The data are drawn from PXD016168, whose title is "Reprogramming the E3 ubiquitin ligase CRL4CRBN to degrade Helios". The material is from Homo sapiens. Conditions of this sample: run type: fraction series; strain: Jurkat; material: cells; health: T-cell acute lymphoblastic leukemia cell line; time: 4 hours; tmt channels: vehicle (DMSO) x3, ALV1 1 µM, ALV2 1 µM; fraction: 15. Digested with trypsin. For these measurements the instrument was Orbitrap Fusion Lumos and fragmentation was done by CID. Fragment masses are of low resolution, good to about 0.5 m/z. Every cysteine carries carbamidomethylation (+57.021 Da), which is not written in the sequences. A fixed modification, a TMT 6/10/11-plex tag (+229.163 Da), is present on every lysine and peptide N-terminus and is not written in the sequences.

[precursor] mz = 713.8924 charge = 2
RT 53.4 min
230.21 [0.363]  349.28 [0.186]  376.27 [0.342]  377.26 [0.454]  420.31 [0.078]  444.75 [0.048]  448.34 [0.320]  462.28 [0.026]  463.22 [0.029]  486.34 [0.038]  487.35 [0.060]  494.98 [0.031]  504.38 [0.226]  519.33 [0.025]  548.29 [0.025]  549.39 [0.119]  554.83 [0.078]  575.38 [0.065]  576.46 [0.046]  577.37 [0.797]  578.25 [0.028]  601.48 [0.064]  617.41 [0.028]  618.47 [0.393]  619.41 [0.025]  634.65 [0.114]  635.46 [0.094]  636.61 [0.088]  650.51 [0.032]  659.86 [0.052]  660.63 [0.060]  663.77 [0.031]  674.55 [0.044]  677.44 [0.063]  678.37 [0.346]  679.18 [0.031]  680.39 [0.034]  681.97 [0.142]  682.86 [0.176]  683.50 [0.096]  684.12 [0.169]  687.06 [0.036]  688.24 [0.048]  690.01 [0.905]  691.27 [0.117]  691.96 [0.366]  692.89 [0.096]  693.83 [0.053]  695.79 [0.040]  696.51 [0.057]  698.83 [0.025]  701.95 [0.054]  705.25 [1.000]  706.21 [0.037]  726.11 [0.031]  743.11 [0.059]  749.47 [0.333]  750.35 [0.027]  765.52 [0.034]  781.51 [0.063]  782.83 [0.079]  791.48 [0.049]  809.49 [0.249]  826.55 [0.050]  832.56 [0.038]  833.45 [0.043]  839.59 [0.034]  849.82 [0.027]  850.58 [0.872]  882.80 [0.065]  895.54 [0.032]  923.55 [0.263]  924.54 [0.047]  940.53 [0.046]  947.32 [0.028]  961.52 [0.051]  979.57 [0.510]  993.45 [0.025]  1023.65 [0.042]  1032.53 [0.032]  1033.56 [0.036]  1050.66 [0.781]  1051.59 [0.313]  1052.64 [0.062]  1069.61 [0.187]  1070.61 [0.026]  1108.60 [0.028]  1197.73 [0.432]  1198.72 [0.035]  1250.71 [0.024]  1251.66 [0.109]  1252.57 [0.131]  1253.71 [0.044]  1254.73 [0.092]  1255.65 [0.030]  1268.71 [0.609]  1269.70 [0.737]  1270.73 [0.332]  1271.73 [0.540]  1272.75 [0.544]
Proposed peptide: FAETMNQK (99%)
Mods: only the fixed ones | Elemental formula: C57[13C]8H105N13[15N]2O18S | Backbone bonds with an ion: 7 of 7 | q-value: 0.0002 | Source protein: Dedicator of cytokinesis protein 2 (DOCK2, Q92608) | Measured neutral mass: 1425.770 Da | Residues whose order the peaks leave open: none
Identified fragments: y_1 = 376.27, y_2 = 504.38, y_3 = 618.47, y_4 = 749.47, y_5 = 850.58, y_6 = 979.57, y_7 = 1050.66, b_1 = 377.26, b_2 = 448.34, b_3 = 577.37, b_4 = 678.37, b_5 = 809.49, b_6 = 923.55, y_2-18 = 486.34, y_2-17 = 487.35, y_3-17 = 601.48, y_5-18 = 832.56, y_5-17 = 833.45, y_6-18 = 961.52, y_7-18 = 1032.53, b_5-18 = 791.48, a_1 = 349.28, a_2 = 420.31, a_3 = 549.39, a_5 = 781.51, a_6 = 895.54, precursor-18^2 = 705.25, b_3 iso1 = 578.25, y_3 iso1 = 619.41, b_4 iso1 = 679.18, y_4 iso1 = 750.35, b_6 iso1 = 924.54